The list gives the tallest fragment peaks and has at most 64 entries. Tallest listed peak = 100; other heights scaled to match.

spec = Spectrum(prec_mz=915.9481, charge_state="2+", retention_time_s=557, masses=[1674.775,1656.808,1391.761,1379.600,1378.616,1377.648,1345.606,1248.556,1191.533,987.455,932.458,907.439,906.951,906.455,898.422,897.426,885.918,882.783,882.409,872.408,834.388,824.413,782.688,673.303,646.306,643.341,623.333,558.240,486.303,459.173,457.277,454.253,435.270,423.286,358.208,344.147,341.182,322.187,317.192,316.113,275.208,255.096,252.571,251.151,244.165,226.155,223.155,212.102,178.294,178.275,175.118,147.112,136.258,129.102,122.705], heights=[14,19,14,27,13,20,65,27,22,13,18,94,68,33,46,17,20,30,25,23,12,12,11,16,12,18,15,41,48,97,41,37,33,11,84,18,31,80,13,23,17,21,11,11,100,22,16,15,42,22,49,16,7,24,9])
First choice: IAHIMGPPDRC[+57.0215]EHAAR
Estimated confidence: 90%
Elemental formula: C76H123N27O22S2 | Theoretical neutral mass: 1829.8777 Da | Precursor error: +2.1 ppm | Intensity explained: 33% | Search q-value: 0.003 | Observed mass: 1829.882 Da
Matched peaks: y1 175.118; y3 317.192; b3 322.187; b4 435.270; y4 454.253; b6 623.333; y7-NH3 882.409; prec-H2O++ 906.951; prec-NH3++ 907.439; b9 932.458; y10-NH3 1191.533; y11-NH3 1248.556; b12 1377.648; y12-H2O 1378.616; y12-NH3 1379.600

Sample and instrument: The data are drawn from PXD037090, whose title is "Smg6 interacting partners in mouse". The sample is from Mus musculus. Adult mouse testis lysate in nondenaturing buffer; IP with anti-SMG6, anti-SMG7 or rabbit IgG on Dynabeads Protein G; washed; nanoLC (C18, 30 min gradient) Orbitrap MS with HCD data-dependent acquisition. Sample conditions: material: chromatoid body from testis; genotype: Smg6 germ-cell conditional knockout (Ngn3-Cre); extract: DDX4 immunoprecipitation (chromatoid body isolation). Protein digestion was performed with trypsin. Which instrument and fragmentation? LTQ Orbitrap Elite and HCD.